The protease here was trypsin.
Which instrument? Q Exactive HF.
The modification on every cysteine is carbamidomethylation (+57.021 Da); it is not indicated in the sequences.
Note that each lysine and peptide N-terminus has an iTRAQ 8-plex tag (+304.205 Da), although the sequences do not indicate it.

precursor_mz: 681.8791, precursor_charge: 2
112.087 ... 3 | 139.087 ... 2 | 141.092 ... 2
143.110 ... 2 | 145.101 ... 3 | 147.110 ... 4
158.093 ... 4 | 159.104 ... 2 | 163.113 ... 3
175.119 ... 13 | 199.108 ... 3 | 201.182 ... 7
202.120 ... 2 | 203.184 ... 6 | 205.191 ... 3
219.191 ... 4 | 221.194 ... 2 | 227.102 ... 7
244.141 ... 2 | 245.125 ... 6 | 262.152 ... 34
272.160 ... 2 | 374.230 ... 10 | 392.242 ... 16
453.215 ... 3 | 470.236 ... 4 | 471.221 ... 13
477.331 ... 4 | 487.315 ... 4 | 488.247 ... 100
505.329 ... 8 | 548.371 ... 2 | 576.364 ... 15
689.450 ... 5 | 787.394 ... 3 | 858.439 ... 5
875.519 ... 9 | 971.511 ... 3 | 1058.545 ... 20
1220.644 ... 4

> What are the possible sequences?
SLALADPESR [99%]

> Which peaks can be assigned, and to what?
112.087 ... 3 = imm R-NH3 | 139.087 ... 2 = unknown | 141.092 ... 2 = unknown
143.110 ... 2 = unknown | 145.101 ... 3 = unknown | 147.110 ... 4 = unknown
158.093 ... 4 = y(1)-NH3 | 159.104 ... 2 = unknown | 163.113 ... 3 = unknown
175.119 ... 13 = y(1) | 199.108 ... 3 = internal PE-CO | 201.182 ... 7 = unknown
202.120 ... 2 = unknown | 203.184 ... 6 = unknown | 205.191 ... 3 = unknown
219.191 ... 4 = unknown | 221.194 ... 2 = unknown | 227.102 ... 7 = internal PE
244.141 ... 2 = y(2)-H2O | 245.125 ... 6 = y(2)-NH3 | 262.152 ... 34 = y(2)
272.160 ... 2 = unknown | 374.230 ... 10 = unknown | 392.242 ... 16 = b(1)
453.215 ... 3 = unknown | 470.236 ... 4 = y(4)-H2O | 471.221 ... 13 = y(4)-NH3
477.331 ... 4 = a(2) | 487.315 ... 4 = b(2)-H2O | 488.247 ... 100 = y(4)
505.329 ... 8 = b(2) | 548.371 ... 2 = a(3) | 576.364 ... 15 = b(3)
689.450 ... 5 = b(4) | 787.394 ... 3 = y(7) | 858.439 ... 5 = y(8)
875.519 ... 9 = b(6) | 971.511 ... 3 = y(9) | 1058.545 ... 20 = unknown
1220.644 ... 4 = unknown

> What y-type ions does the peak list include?
y1, y2, y4, y7, y8 and y9.

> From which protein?
Syntrophin beta 1 (A0A8C2PLZ3), residues 254 to 263 (shared; other genes: 1).

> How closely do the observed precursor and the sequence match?
The mass error is -1.5 ppm, as the calculated m/z is 681.8802.